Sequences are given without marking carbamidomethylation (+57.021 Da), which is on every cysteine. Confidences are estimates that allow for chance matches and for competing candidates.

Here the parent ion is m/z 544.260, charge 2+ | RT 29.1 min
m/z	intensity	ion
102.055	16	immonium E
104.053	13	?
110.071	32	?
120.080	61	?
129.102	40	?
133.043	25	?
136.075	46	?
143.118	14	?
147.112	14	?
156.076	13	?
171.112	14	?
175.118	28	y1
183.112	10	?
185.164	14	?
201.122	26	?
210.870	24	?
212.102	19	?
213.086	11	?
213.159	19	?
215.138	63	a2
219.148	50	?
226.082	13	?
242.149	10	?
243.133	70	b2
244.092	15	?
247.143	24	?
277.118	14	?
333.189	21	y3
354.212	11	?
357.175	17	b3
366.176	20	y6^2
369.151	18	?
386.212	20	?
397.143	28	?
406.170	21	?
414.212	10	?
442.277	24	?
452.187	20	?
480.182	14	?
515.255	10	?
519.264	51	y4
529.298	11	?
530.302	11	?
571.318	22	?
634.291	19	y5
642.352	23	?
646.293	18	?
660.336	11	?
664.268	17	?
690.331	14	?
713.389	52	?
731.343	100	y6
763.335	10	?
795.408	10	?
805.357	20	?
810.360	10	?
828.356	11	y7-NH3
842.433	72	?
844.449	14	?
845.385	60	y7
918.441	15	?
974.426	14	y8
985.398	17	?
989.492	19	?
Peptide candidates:
1. LENPDWTGR, very strong
Modified residues: none; Formula: C47H70N14O16; Calculated monoisotopic mass: 1086.5094 Da; Share of listed intensity explained: 32%; Protein match: NECAP-like protein CG9132 (LOC116286925, A0A6P8HA62); Residues: 37-45

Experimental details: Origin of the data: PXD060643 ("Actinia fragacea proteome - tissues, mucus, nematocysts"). This sample is of Actinia fragacea origin. Proteins were digested with trypsin. Fragmentation: HCD; instrument: Q Exactive HF.